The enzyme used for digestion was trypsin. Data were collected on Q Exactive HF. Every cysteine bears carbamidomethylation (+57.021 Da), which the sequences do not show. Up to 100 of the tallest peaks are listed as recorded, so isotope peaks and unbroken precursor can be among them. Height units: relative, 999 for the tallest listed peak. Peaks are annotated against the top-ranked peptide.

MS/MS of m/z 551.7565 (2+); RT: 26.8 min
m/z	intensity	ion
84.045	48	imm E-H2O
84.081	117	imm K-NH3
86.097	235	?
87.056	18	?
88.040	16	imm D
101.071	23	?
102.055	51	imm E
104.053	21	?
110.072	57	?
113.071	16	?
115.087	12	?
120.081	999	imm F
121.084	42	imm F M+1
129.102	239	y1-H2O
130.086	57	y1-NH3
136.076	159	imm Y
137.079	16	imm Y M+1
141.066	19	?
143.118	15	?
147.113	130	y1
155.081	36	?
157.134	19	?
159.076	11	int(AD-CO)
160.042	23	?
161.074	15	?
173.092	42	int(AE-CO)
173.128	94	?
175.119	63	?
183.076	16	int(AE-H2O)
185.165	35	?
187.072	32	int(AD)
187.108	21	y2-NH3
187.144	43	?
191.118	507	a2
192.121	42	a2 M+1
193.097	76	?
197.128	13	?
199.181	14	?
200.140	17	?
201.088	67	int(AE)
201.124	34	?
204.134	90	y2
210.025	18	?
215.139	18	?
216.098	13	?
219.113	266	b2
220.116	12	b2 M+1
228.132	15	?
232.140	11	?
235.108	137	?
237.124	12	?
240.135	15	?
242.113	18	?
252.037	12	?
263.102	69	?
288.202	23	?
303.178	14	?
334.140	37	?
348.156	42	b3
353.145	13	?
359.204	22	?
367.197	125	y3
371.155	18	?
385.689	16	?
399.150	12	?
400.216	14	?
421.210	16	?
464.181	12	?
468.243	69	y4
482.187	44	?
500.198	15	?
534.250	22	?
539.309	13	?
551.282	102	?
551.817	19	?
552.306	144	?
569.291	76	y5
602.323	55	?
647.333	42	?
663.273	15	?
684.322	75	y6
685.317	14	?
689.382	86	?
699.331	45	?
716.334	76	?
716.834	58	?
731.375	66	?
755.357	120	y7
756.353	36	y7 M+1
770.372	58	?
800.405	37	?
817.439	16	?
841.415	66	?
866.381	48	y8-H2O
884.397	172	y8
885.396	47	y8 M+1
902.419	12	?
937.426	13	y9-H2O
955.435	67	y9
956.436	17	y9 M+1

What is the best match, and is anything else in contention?
  FAEADTTYGK (0.99)

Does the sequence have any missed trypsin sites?
No missed sites.

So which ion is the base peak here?
The peak at m/z 120.081 comes from imm F, that is, the immonium ion of phenylalanine.

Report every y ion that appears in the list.
y1, y2, y3, y4, y5, y6, y7, y8 and y9.